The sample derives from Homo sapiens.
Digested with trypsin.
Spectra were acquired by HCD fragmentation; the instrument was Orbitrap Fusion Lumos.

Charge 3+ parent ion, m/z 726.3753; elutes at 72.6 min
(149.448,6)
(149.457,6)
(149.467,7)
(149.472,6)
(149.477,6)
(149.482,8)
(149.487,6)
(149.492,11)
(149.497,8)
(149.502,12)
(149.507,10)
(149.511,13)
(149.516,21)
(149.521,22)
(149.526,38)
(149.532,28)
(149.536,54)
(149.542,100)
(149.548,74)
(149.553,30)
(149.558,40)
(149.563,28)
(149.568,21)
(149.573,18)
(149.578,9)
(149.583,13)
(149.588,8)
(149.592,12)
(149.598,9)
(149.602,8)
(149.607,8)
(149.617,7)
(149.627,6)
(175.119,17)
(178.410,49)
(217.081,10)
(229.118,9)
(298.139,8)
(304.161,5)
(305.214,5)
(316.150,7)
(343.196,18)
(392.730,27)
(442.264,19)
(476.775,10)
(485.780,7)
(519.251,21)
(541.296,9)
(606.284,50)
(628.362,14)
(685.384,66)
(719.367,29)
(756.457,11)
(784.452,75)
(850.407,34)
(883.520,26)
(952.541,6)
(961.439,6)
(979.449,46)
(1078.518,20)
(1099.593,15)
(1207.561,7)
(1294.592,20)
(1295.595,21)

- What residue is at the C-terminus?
  Arginine, i.e. R.

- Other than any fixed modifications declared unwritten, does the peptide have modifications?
  Yes - a TMTpro tag on the N-terminus.

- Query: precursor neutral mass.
  2176.104 Da, where the mass equals 3 times (m/z − 1.00728).

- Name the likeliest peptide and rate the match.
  {"[TMTpro]-PPEGVVSEVEMLSSQER": "99%"}

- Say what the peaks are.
  175.119 y1+, 298.139 int. VSE-H2O, 304.161 y2+, 305.214 tag ion, 316.150 int. VSE, 343.196 int. GVVS, 519.251 y4+, 606.284 y5+, 628.362 b3+, 685.384 b4+, 719.367 y6+, 756.457 a5+, 784.452 b5+, 850.407 y7+, 883.520 b6+, 952.541 b7-H2O+, 961.439 y8-H2O+, 979.449 y8+, 1078.518 y9+, 1099.593 b8+, 1207.561 y10+, 1294.592 y11+, 1295.595 y11+ 13C